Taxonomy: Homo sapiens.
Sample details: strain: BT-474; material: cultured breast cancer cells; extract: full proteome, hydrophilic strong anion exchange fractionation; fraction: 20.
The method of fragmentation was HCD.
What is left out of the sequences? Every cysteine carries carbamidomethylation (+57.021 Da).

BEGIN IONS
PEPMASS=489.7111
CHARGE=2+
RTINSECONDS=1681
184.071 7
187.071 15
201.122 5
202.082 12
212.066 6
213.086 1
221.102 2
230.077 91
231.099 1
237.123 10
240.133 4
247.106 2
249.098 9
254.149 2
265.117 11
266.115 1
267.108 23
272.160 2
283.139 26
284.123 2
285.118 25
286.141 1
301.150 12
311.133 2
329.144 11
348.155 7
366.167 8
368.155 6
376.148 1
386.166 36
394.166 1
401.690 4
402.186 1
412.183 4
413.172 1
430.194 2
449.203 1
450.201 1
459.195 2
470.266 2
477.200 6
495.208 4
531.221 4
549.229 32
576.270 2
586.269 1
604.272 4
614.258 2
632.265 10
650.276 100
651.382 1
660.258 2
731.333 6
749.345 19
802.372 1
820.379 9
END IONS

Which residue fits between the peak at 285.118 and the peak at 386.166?
Here the gap is 101.048, a match for threonine (T) with its residue mass of 101.048.

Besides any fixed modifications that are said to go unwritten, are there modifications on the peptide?
Yes, this peptide has carbamylation on the N-terminus.

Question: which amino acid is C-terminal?
Histidine, H.

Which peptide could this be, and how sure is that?
[Carbamyl]-DAVTYTEH (very strong, 99%)

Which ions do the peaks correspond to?
285.118	y2 +EH
386.166	y3 +T
549.229	y4 +Y
650.276	y5 +T
749.345	y6 +V
820.379	y7 +A
230.077	b2 +[Carbamyl]-DA
329.144	b3 +V
430.194	b4 +T
267.108	y2-H2O
368.155	y3-H2O
531.221	y4-H2O
266.115	y4-H2O++
632.265	y5-H2O
731.333	y6-H2O
366.167	y6-H2O++
802.372	y7-H2O
401.690	y7-H2O++
212.066	b2-H2O
311.133	b3-H2O
412.183	b4-H2O
202.082	a2
301.150	a3
201.122	internal VT
213.086	internal TE-H2O
231.099	internal TE
237.123	internal TY-CO
247.106	internal TY-H2O
254.149	internal AVT-H2O
265.117	internal TY
272.160	internal AVT
495.208	internal TYTE

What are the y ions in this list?
y2, y3, y4, y5, y6 and y7.

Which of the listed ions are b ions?
b2, b3 and b4.

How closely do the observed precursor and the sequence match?
theoretical_mz=489.7118; error=-1.4 ppm.

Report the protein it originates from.
Histone H4 (H4C1, P62805), residues 69 to 76.